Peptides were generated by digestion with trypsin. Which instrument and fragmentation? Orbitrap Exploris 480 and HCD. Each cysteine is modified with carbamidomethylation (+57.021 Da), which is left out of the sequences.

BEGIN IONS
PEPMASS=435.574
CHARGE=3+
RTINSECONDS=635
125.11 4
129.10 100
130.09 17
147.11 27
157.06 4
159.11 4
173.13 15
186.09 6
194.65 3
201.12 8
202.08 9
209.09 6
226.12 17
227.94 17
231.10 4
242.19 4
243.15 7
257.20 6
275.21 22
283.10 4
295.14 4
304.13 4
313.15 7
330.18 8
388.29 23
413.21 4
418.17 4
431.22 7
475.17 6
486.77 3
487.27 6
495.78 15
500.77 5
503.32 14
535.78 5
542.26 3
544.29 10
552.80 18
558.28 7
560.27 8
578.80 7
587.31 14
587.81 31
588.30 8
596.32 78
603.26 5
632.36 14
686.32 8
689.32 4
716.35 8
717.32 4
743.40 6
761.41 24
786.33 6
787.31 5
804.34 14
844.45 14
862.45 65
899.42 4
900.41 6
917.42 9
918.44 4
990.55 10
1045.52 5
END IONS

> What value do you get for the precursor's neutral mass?
Computed: 1303.700 Da. Method: (m/z − 1.00728) × 3.

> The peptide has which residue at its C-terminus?
Lysine, symbol K.

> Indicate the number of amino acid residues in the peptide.
Residues: 11.

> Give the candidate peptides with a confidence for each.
{"LSNKTEEDIKK": "99%"}

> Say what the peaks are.
129.10 -> y1-H2O, 596.32 -> y10++, 862.45 -> y7, 587.81 -> y10-NH3++, 147.11 -> y1, 761.41 -> y6, 388.29 -> y3, 275.21 -> y2, 552.80 -> y9++, 130.09 -> y1-NH3, 495.78 -> y8++, 173.13 -> a2, 632.36 -> y5, 844.45 -> y7-H2O, 587.31 -> y10-H2O++, 503.32 -> y4, 990.55 -> y8, 544.29 -> y9-NH3++, 917.42 -> b8, 202.08 -> internal-SN, 201.12 -> b2, 330.18 -> internal-SNK, 243.15 -> internal-NK, 431.22 -> internal-SNKT, 475.17 -> internal-TEED, 257.20 -> y2-H2O, 743.40 -> y6-H2O, 242.19 -> internal-IK, 231.10 -> internal-TE, 899.42 -> b8-H2O, 486.77 -> y8-H2O++, 194.65 -> y3++

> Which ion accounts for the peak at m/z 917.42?
You are looking at b8 at m/z 917.42, which corresponds to the first 8 residues (LSNKTEED), charge 1+.

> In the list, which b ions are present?
b2 and b8.

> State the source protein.
Growth arrest-specific protein 7 (Gas7, Q60780, Mus musculus), residues 306 to 316 (other genes whose proteins hold it: 2).